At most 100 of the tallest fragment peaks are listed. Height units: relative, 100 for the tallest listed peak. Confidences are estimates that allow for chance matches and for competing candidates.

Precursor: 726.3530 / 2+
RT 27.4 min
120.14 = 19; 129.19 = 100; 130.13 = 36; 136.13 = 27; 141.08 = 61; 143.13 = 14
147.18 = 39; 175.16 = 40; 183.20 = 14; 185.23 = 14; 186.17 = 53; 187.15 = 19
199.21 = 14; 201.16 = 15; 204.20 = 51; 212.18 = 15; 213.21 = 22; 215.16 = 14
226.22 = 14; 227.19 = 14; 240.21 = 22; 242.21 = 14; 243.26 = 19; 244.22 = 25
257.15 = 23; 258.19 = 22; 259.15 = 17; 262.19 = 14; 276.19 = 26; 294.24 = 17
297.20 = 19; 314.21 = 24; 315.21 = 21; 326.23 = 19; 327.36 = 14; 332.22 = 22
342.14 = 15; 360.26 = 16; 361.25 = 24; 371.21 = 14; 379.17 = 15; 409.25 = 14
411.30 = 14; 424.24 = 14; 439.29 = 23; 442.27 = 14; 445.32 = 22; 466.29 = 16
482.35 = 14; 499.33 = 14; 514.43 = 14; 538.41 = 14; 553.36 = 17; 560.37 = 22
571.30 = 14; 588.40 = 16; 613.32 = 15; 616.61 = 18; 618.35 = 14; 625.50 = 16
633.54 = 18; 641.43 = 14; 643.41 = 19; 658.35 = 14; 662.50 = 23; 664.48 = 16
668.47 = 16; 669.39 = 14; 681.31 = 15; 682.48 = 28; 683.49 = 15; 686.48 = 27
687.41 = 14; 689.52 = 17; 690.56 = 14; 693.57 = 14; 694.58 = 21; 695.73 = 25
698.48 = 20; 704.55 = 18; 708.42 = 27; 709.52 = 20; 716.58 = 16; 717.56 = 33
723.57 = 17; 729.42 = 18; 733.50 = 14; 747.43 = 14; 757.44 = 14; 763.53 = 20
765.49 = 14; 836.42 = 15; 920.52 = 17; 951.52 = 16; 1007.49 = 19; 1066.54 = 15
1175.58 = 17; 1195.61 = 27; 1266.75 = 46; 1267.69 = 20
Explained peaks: 147.18 y1 | 204.20 y2 | 332.22 y3 | 445.32 y4 | 560.37 y5 | 723.57 y6 | 836.42 y7 | 951.52 y8 | 1066.54 y9 | 1195.61 y10 | 1266.75 y11 | 186.17 b1 | 257.15 b2 | 729.42 b6 | 1007.49 b8 | 129.19 y1-H2O | 314.21 y3-H2O | 240.21 b2-NH3 | 588.40 a5 | 717.56 p-H2O^2 | 136.13 Imm-Y | 1267.69 y11 isotope
Peptide candidates: {"[+57.0215]-KAEDDLYDLQGK": "85%", "none of these": "15%"}
Mods: carbamidomethylation on the N-terminus | Molecular formula: C62H98N16O24 | Calculated mass: 1450.6940 Da | Precursor error: -1.7 ppm | Matched intensity: 31% | Backbone bonds with an ion: 11 of 11 | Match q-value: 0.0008 | Protein match: Uncharacterized protein (A0A913WWE5) | Taxon: Exaiptasia diaphana | Observed mass: 1450.691 Da | Order taken from the database: none

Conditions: Source organism: Exaiptasia diaphana. Sample conditions: material: host tissue fraction (symbionts removed). Enzyme used for proteolysis: trypsin. The instrument was Orbitrap Fusion Lumos, and the fragmentation method was HCD. Fragments were measured at unit resolution, so match them within 0.5 m/z.